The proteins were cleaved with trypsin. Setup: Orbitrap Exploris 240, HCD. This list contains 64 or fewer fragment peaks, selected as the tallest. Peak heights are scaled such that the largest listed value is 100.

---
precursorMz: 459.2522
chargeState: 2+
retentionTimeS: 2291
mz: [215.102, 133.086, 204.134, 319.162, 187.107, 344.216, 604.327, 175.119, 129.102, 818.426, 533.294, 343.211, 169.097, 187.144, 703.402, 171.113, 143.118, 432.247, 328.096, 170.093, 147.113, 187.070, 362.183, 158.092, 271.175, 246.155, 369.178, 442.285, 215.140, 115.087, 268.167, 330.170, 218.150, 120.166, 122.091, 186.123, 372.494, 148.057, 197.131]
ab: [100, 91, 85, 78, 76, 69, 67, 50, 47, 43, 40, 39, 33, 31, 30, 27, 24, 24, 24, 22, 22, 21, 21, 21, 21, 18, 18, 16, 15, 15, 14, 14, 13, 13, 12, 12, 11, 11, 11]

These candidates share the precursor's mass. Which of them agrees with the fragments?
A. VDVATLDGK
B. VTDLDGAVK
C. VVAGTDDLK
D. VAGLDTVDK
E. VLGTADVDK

A fits best. b and y ion matches: 9 for A, 2 for B, 2 for C, 3 for D and 2 for E.

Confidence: almost certain, 99%
Ions assigned: {"y1-H2O": 129.102, "int. VA-CO": 143.118, "y1": 147.113, "int. VA": 171.113, "y2-H2O": 186.123, "a2": 187.107, "int. TL-CO": 187.144, "y2": 204.134, "b2": 215.102, "int. TL": 215.140, "y3": 319.162, "y4": 432.247, "y5": 533.294, "y6": 604.327, "y7": 703.402, "y8": 818.426}